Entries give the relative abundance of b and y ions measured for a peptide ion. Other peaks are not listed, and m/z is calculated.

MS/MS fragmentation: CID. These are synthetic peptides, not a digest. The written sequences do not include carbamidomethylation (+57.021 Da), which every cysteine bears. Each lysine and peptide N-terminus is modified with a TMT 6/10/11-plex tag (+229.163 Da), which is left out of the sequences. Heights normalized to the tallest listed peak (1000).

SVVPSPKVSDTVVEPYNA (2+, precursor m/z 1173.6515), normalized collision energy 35
- mz:416.271 int:80 = b2
- mz:464.214 int:90 = y4
- mz:515.339 int:200 = b3
- mz:593.257 int:20 = y5
- mz:692.325 int:10 = y6
- mz:699.424 int:40 = b5
- mz:727.935 int:260 = b10(2+)
- mz:778.458 int:60 = b11(2+)
- mz:824.443 int:10 = y13(2+)
- mz:827.993 int:60 = b12(2+)
- mz:867.959 int:20 = y14(2+)
- mz:877.527 int:270 = b13(2+)
- mz:892.441 int:20 = y8
- mz:916.486 int:30 = y15(2+)
- mz:942.048 int:1000 = b14(2+)
- mz:966.020 int:10 = y16(2+)
- mz:1015.554 int:20 = y17(2+)
- mz:1094.500 int:20 = y10
- mz:1129.128 int:30 = b17(2+)
- mz:1153.734 int:40 = b7
- mz:1252.803 int:30 = b8
- mz:1339.835 int:10 = b9
- mz:1454.862 int:60 = b10
- mz:1555.910 int:10 = b11
- mz:1647.879 int:20 = y13
- mz:1654.978 int:20 = b12
- mz:1754.046 int:20 = b13
- mz:1831.964 int:30 = y15
- mz:1883.089 int:30 = b14

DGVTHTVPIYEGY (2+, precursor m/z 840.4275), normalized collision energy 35
- mz:345.197 int:97 = b1
- mz:470.258 int:65 = b7(2+)
- mz:531.209 int:65 = y4
- mz:575.327 int:129 = b9(2+)
- mz:602.335 int:32 = b4
- mz:656.859 int:97 = b10(2+)
- mz:721.380 int:323 = b11(2+)
- mz:739.394 int:65 = b5
- mz:741.345 int:903 = y6
- mz:749.891 int:387 = b12(2+)
- mz:939.510 int:1000 = b7
- mz:941.461 int:65 = y8
- mz:1149.646 int:65 = b9
- mz:1335.658 int:97 = y12

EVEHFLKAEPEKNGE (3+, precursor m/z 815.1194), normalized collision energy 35
- mz:359.213 int:60 = b1
- mz:362.695 int:10 = b4(2+)
- mz:451.743 int:20 = y6(2+)
- mz:458.281 int:70 = b2
- mz:492.771 int:10 = b6(2+)
- mz:587.324 int:150 = b3
- mz:671.400 int:340 = b7(2+)
- mz:676.383 int:130 = y4
- mz:706.919 int:290 = b8(2+)
- mz:724.383 int:110 = b4
- mz:730.411 int:160 = y9(2+)
- mz:771.440 int:1000 = b9(2+)
- mz:786.953 int:140 = y10(2+)
- mz:805.425 int:20 = y5
- mz:819.966 int:10 = b10(2+)
- mz:860.488 int:150 = y11(2+)
- mz:871.451 int:110 = b5
- mz:884.488 int:140 = b11(2+)
- mz:902.478 int:590 = y6
- mz:929.017 int:250 = y12(2+)
- mz:984.535 int:110 = b6
- mz:993.538 int:80 = y13(2+)
- mz:1031.521 int:80 = y7
- mz:1043.073 int:210 = y14(2+)
- mz:1063.117 int:20 = b12(2+)
- mz:1102.558 int:150 = y8
- mz:1459.816 int:20 = y9
- mz:1541.873 int:20 = b9

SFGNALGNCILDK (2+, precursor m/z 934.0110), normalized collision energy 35
- mz:317.202 int:70 = b1
- mz:376.276 int:870 = y1
- mz:464.271 int:90 = b2
- mz:491.303 int:220 = y2
- mz:521.292 int:60 = b3
- mz:604.387 int:230 = y3
- mz:635.335 int:250 = b4
- mz:706.372 int:390 = b5
- mz:717.471 int:100 = y4
- mz:775.914 int:30 = y12(2+)
- mz:819.456 int:470 = b6
- mz:876.478 int:140 = b7
- mz:877.501 int:190 = y5
- mz:990.521 int:130 = b8
- mz:991.544 int:190 = y6
- mz:1048.566 int:580 = y7
- mz:1150.551 int:110 = b9
- mz:1161.650 int:260 = y8
- mz:1232.687 int:130 = y9
- mz:1263.635 int:150 = b10
- mz:1346.730 int:60 = y10
- mz:1376.719 int:190 = b11
- mz:1403.751 int:150 = y11
- mz:1491.746 int:1000 = b12
- mz:1550.820 int:90 = y12

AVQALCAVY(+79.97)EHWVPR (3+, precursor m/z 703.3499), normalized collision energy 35
- mz:272.172 int:340 = y2
- mz:301.207 int:40 = b1
- mz:347.693 int:100 = y5(2+)
- mz:371.240 int:250 = y3
- mz:400.276 int:70 = b2
- mz:412.214 int:20 = y6(2+)
- mz:528.334 int:230 = b3
- mz:533.729 int:210 = y7(2+)
- mz:557.319 int:370 = y4
- mz:583.263 int:260 = y8(2+)
- mz:599.371 int:570 = b4
- mz:618.782 int:180 = y9(2+)
- mz:694.378 int:340 = y5
- mz:712.456 int:320 = b5
- mz:755.339 int:70 = y11(2+)
- mz:776.365 int:520 = b11(2+)
- mz:790.858 int:50 = y12(2+)
- mz:823.421 int:230 = y6
- mz:854.887 int:50 = y13(2+)
- mz:869.405 int:640 = b12(2+)
- mz:872.486 int:230 = b6
- mz:918.939 int:1000 = b13(2+)
- mz:943.523 int:320 = b7
- mz:967.465 int:70 = b14(2+)
- mz:1042.592 int:110 = b8
- mz:1066.451 int:430 = y7
- mz:1165.519 int:180 = y8
- mz:1236.556 int:130 = y9
- mz:1285.621 int:40 = b9
- mz:1396.587 int:40 = y10
- mz:1414.664 int:100 = b10

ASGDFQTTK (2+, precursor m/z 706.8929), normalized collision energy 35
- mz:301.207 int:80 = b1
- mz:376.276 int:180 = y1
- mz:388.239 int:60 = b2
- mz:445.261 int:50 = b3
- mz:477.323 int:160 = y2
- mz:556.793 int:20 = y8(2+)
- mz:560.288 int:1000 = b4
- mz:578.371 int:210 = y3
- mz:835.415 int:150 = b6
- mz:853.498 int:900 = y5
- mz:936.462 int:90 = b7
- mz:968.525 int:40 = y6
- mz:1025.547 int:130 = y7
- mz:1037.510 int:80 = b8
- mz:1112.578 int:260 = y8

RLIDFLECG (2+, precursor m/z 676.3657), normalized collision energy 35
- mz:236.070 int:160 = y2
- mz:364.237 int:360 = b4(2+)
- mz:365.113 int:250 = y3
- mz:386.271 int:50 = b1
- mz:437.771 int:150 = b5(2+)
- mz:478.197 int:30 = y4
- mz:494.313 int:260 = b6(2+)
- mz:499.355 int:40 = b2
- mz:558.834 int:640 = b7(2+)
- mz:612.439 int:180 = b3
- mz:625.265 int:510 = y5
- mz:638.850 int:1000 = b8(2+)
- mz:727.466 int:730 = b4
- mz:874.535 int:100 = b5
- mz:987.619 int:190 = b6
- mz:1116.661 int:280 = b7

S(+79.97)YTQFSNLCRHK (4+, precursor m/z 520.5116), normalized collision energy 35
- mz:314.855 int:10 = y5(3+)
- mz:335.222 int:50 = y3(2+)
- mz:352.869 int:20 = y6(3+)
- mz:376.276 int:50 = y1
- mz:381.880 int:90 = y7(3+)
- mz:397.169 int:10 = b1
- mz:415.237 int:130 = y4(2+)
- mz:430.903 int:260 = y8(3+)
- mz:471.779 int:150 = y5(2+)
- mz:473.589 int:120 = y9(3+)
- mz:507.272 int:60 = y10(3+)
- mz:513.335 int:20 = y2
- mz:528.800 int:270 = y6(2+)
- mz:560.232 int:20 = b2
- mz:561.626 int:20 = y11(3+)
- mz:568.590 int:30 = b11(3+)
- mz:572.316 int:790 = y7(2+)
- mz:645.851 int:1000 = y8(2+)
- mz:661.280 int:30 = b3
- mz:709.880 int:120 = y9(2+)
- mz:789.338 int:140 = b4
- mz:936.407 int:20 = b5

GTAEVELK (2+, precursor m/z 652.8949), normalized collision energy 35
- mz:287.192 int:90 = b1
- mz:359.239 int:60 = y4(2+)
- mz:376.276 int:1000 = y1
- mz:388.239 int:160 = b2
- mz:423.760 int:20 = y5(2+)
- mz:459.276 int:140 = b3
- mz:489.360 int:530 = y2
- mz:509.803 int:40 = y7(2+)
- mz:588.319 int:760 = b4
- mz:618.402 int:380 = y3
- mz:687.387 int:230 = b5
- mz:717.471 int:390 = y4
- mz:816.430 int:530 = b6
- mz:846.513 int:150 = y5
- mz:917.551 int:180 = y6
- mz:929.514 int:280 = b7
- mz:1018.598 int:90 = y7

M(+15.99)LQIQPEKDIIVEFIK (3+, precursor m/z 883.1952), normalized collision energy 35
- mz:376.276 int:400 = y1
- mz:489.360 int:200 = y2
- mz:636.428 int:400 = y3
- mz:765.471 int:400 = y4
- mz:779.439 int:1000 = b9(2+)
- mz:782.000 int:400 = y9(2+)
- mz:835.981 int:400 = b10(2+)
- mz:846.521 int:200 = y10(2+)
- mz:859.491 int:200 = b5
- mz:864.539 int:800 = y5
- mz:892.523 int:200 = b11(2+)
- mz:895.047 int:800 = y11(2+)
- mz:942.057 int:400 = b12(2+)
- mz:977.623 int:400 = y6
- mz:1006.579 int:600 = b13(2+)
- mz:1015.619 int:400 = y13(2+)
- mz:1079.648 int:400 = y14(2+)
- mz:1090.707 int:600 = y7
- mz:1136.190 int:400 = y15(2+)
- mz:1136.655 int:400 = b15(2+)
- mz:1205.734 int:200 = y8

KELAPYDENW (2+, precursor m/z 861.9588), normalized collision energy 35
- mz:499.326 int:30 = b5(2+)
- mz:580.858 int:70 = b6(2+)
- mz:587.428 int:50 = b1
- mz:638.371 int:1000 = b7(2+)
- mz:702.892 int:250 = b8(2+)
- mz:716.471 int:90 = b2
- mz:759.914 int:950 = b9(2+)
- mz:823.326 int:200 = y6
- mz:829.555 int:140 = b3
- mz:894.363 int:40 = y7
- mz:900.592 int:470 = b4
- mz:1160.708 int:30 = b6
- mz:1275.735 int:40 = b7
- mz:1404.777 int:30 = b8